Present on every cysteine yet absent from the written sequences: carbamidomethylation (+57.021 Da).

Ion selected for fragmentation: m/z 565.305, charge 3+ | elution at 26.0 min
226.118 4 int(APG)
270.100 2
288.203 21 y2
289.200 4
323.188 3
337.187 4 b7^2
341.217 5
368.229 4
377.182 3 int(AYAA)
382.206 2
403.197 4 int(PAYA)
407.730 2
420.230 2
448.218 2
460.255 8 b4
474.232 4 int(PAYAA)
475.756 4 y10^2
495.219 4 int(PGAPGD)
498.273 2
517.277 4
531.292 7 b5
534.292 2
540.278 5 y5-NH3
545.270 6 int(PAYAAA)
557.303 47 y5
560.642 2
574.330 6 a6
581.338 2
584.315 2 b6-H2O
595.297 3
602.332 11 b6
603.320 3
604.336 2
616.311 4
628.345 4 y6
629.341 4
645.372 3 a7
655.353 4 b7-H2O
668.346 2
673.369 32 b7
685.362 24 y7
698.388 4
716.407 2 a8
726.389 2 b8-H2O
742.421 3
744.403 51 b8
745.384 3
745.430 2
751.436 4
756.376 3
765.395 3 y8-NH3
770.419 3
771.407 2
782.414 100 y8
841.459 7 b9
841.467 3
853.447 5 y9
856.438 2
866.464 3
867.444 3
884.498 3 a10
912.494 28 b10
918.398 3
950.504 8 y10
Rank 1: KPAYAAAAPAPGAPGDLR
Chance of being right: 99%
Modifications: none | Calculated mass: 1692.8948 Da | Organism: Caulobacter vibrioides | Measured neutral mass: 1692.893 Da

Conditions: Organism of origin: Caulobacter vibrioides NA1000. Sample conditions: strain: NA1000; material: whole cells. Proteolytic enzyme: trypsin. Recorded on timsTOF Pro.